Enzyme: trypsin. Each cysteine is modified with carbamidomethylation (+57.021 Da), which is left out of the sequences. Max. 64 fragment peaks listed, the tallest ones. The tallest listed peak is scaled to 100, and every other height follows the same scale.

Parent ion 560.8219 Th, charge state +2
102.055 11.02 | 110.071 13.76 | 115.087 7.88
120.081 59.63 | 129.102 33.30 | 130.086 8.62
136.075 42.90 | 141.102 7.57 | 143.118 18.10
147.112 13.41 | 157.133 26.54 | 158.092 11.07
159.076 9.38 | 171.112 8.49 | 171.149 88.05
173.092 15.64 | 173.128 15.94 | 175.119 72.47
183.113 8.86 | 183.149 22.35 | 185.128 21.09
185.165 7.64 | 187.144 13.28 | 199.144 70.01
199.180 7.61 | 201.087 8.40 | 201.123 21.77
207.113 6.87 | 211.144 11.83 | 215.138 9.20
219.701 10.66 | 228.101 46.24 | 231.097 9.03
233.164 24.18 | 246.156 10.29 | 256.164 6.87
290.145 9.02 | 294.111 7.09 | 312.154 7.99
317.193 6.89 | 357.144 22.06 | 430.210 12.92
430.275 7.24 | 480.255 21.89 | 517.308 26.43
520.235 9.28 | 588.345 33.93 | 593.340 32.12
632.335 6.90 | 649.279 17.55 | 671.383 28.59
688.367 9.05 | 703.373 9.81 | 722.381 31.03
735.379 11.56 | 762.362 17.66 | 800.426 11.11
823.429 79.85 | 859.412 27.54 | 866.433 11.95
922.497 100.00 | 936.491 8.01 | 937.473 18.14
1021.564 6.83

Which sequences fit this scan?
VVVTEIYAAR (confidence 99%)

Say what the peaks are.
imm E at 102.055, imm Y at 136.075, y1-NH3 at 158.092, a2 at 171.149, internal-VT-CO at 173.128, y1 at 175.119, internal-VT-H2O at 183.113, b2 at 199.144, internal-VT at 201.123, internal-TE at 231.097, y2 at 246.156, y3 at 317.193, y4 at 480.255, y5 at 593.340, y6 at 722.381, y7 at 823.429, y8 at 922.497, y9 at 1021.564

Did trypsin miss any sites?
No, none.

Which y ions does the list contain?
y1, y2, y3, y4, y5, y6, y7, y8 and y9.